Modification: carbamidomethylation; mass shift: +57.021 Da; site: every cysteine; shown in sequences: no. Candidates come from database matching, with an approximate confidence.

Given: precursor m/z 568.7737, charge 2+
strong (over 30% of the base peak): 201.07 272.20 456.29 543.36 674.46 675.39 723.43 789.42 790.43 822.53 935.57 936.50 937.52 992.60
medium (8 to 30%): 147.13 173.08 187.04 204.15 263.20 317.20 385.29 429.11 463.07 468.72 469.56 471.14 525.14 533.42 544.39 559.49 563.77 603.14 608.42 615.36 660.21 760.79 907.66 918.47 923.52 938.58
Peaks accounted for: 272.20: y2, 385.29: y3, 456.29: y4, 543.36: y5, 674.46: y6, 789.42: y7, 936.50: y8, 468.72: y8++, 533.42: y9++, 201.07: b2, 463.07: b4, 263.20: y5-H2O++, 918.47: y8-H2O, 173.08: a2, 544.39: y5 iso1, 675.39: y6 iso1, 790.43: y7 iso1
Proposed peptide: AEFDMSAIPR
Certainty: firm
PTMs: none; Molecular formula: C49H77N13O16S; Theoretical neutral mass: 1135.5332 Da; Share of listed intensity explained: 49%; Bonds covered: 8 of 9; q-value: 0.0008; Taxon: Homo sapiens; Measured neutral mass: 1135.533 Da; Termini: one end was not made by the enzyme

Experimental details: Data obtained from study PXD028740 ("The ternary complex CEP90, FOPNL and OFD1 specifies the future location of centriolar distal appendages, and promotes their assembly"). The sample material stems from Homo sapiens. Sample details: strain: HEK293 Flp-In T-REx; material: centrosome-nucleus complexes; extract: streptavidin pull-down (BioID). The peptides result from digestion with trypsin. Instrument: Orbitrap Fusion (fragmentation by CID). Fragment masses are of low resolution, good to about 0.5 m/z.